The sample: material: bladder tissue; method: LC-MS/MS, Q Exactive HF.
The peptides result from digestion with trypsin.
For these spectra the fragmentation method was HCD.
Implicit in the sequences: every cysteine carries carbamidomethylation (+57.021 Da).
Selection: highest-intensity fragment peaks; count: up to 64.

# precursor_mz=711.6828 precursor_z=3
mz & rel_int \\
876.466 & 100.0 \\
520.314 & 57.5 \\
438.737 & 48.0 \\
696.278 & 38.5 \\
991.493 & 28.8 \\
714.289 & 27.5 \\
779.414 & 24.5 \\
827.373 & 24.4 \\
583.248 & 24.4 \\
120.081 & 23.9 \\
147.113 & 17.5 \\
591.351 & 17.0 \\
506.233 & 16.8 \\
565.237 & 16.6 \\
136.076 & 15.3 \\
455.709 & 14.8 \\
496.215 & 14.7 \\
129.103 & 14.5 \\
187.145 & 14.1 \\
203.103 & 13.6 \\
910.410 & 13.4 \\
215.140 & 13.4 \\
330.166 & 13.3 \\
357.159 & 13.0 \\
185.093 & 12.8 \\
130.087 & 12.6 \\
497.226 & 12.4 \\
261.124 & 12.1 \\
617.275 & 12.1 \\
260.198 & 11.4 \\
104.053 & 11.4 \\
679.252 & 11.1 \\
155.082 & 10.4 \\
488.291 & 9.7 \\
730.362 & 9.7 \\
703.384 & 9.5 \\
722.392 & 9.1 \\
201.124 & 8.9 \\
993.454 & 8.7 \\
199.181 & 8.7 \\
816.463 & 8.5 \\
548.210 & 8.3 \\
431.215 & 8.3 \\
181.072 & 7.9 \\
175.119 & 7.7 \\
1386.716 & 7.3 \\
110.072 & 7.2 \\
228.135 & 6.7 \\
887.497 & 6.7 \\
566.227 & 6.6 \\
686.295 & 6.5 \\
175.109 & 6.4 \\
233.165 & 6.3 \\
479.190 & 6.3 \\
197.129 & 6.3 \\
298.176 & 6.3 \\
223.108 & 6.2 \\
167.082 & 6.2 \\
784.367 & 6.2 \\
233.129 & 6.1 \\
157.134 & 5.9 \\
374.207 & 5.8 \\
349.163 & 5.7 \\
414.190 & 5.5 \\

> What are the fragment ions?
147.113: y1, 260.198: y2, 520.314: y4, 591.351: y5, 722.392: y6, 779.414: y7, 876.466: y8, 438.737: y8++, 991.493: y9, 181.072: b1, 496.215: b4, 583.248: b5, 714.289: b6, 827.373: b7, 414.190: b7++, 129.103: y1-H2O, 130.087: y1-NH3, 349.163: b3-H2O, 565.237: b5-H2O, 696.278: b6-H2O, 910.410: b8-H2O, 455.709: b8-H2O++, 506.233: b9-H2O++, 686.295: a6, 155.082: internal PG, 175.109: internal TT-CO, 185.093: internal TT-H2O, 187.145: internal IT-CO, 197.129: internal IT-H2O, 203.103: internal TT, 215.140: internal IT, 233.129: internal PY-CO, 261.124: internal PY, 330.166: internal TLD, 357.159: internal PGMA, 374.207: internal PYI, 431.215: internal TTLD, 617.275: internal PGMAPY, 104.053: imm. M, 110.072: imm. H, 136.076: imm. Y

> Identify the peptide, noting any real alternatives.
(carb)-HSVESMITTLDPGMAPYIK 99%

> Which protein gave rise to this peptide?
Protein PRRC1 (PRRC1, Q96M27), residues 235 to 253.

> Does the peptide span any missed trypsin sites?
The peptide contains none.